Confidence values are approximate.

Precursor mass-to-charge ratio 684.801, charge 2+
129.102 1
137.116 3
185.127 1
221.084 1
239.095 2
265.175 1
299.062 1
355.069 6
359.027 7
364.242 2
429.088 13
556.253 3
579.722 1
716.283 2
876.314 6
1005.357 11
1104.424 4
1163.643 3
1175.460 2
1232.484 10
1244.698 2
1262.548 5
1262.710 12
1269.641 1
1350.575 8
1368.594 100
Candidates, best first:
- K[Label:13C(6)15N(2)]GAVEC[Carbamidomethyl]C[Carbamidomethyl]PNC[Carbamidomethyl]R[Label:13C(6)15N(4)] - almost certain, 99%
Modified residues: a heavy SILAC label on K1, carbamidomethylation on C6, carbamidomethylation on C7, carbamidomethylation on C10 and a heavy SILAC label on R11
Elemental formula: C39[13C]12H87N13[15N]6O18S3
Calculated mass: 1367.5863 Da
Backbone bonds with an ion: 8 of 10
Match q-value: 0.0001
Protein's organism: Homo sapiens
Order not fixed by the main ion series: P8-C10
Identified fragments: precursor = 1368.594, y7 = 1005.357, y10 = 1232.484, y6 = 876.314, y8 = 1104.424, y4 = 556.253, y9 = 1175.460, y5 = 716.283, b4 = 364.242, y1 = 185.127, b3 = 265.175, y9-NH3 2+ = 579.722

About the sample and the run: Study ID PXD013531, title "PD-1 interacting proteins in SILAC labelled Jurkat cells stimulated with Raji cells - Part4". Sample organism: Homo sapiens. Conditions of this sample: strain: Jurkat T cells with heavy-labelled Raji B cells; material: PD-1-OST affinity-purified complexes from cell lysate; extract: Strep-Tactin affinity purification. Proteins were subjected to digestion with trypsin. Measured on Orbitrap Fusion Lumos. The peak lists were processed by MaxQuant, which moves fragments of known charge to their 1+ m/z.